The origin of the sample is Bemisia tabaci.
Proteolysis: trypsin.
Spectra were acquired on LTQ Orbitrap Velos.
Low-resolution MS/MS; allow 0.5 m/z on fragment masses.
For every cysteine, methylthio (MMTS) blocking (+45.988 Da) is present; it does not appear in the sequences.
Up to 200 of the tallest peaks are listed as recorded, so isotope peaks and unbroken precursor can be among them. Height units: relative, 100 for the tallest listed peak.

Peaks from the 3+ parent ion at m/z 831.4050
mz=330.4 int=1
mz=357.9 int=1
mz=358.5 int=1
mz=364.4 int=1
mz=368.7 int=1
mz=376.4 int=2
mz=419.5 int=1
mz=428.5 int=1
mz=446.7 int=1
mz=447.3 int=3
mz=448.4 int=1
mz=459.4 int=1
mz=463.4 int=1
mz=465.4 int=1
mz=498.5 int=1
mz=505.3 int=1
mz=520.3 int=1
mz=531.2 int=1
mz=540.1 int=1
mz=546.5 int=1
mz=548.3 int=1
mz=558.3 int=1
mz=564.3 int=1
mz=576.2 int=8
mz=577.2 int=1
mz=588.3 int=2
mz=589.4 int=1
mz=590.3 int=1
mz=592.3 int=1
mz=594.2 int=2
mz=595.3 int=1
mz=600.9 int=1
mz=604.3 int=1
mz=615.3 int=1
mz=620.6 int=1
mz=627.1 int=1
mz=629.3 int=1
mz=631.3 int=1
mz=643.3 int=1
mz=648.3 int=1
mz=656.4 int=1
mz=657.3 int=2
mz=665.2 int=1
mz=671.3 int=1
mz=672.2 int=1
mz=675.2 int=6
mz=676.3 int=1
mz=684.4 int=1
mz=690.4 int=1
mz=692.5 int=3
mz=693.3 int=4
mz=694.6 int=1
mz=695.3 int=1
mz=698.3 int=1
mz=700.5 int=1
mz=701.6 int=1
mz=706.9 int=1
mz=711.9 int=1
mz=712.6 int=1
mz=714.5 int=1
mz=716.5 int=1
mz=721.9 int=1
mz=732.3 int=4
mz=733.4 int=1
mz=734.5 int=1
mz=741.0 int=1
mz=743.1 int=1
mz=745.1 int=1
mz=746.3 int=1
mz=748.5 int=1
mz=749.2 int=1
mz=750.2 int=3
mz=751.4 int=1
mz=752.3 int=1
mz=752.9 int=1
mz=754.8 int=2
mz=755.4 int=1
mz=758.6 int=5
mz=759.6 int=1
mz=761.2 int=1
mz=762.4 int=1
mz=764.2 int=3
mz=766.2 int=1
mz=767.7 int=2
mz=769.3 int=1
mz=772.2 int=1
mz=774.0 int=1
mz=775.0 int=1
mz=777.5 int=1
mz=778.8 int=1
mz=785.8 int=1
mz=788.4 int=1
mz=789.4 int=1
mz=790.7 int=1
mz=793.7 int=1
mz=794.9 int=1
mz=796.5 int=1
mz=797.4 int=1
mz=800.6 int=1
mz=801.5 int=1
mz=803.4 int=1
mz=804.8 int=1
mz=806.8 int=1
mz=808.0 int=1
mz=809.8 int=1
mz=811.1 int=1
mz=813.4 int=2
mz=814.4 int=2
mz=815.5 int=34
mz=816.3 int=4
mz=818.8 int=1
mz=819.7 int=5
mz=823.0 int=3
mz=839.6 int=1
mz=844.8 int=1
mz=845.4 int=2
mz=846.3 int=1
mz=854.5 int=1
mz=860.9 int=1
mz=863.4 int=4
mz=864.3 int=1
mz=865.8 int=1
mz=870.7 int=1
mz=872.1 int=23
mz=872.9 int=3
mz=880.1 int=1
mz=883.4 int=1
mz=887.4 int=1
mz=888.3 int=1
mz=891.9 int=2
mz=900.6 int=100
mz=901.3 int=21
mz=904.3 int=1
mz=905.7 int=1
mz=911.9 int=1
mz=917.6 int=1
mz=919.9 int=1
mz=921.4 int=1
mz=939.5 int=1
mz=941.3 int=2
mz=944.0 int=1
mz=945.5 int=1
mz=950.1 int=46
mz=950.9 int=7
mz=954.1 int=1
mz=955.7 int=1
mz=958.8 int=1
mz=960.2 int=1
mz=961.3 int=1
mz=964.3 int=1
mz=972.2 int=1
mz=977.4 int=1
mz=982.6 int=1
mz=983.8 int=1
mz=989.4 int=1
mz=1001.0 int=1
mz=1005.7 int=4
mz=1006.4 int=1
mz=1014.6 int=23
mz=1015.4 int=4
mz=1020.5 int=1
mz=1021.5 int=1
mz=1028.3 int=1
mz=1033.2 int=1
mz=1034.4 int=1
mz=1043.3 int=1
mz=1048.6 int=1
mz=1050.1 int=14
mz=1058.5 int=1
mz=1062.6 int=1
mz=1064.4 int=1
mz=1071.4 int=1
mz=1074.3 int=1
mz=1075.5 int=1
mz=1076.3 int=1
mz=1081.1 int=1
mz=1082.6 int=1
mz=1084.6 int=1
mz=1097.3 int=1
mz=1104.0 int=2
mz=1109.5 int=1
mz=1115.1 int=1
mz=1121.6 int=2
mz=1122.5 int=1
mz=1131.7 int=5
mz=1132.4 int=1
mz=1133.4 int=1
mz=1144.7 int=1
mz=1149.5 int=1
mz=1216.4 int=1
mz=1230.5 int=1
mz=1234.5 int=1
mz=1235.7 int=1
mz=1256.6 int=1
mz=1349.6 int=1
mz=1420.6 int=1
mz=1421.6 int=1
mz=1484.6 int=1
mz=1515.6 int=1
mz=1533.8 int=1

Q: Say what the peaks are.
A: 758.6 is y15^2, 815.5 is y16^2, 872.1 is y17^2, 900.6 is y18^2, 950.1 is y19^2, 1014.6 is y20^2, 1050.1 is y21^2, 1131.7 is y22^2, 754.8 is y22^3, 693.3 is b6, 750.2 is b7, 863.4 is b8, 1005.7 is y20-H2O^2, 447.3 is b4-H2O, 675.2 is b6-H2O, 732.3 is b7-H2O, 845.4 is b8-H2O, 448.4 is b4-H2O M+1, 676.3 is b6-H2O M+1, 733.4 is b7-H2O M+1, 751.4 is b7 M+1, 846.3 is b8-H2O M+1, 864.3 is b8 M+1

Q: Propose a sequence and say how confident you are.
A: {"ETYAEVGINPADVAYVEAHGTGTK": 0.99}

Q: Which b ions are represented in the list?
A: b6, b7 and b8.

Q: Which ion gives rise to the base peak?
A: Identity of m/z 900.6: y18^2 - the last 18 residues (GINPADVAYVEAHGTGTK), charge 2+.

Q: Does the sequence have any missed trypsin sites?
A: No missed cleavages.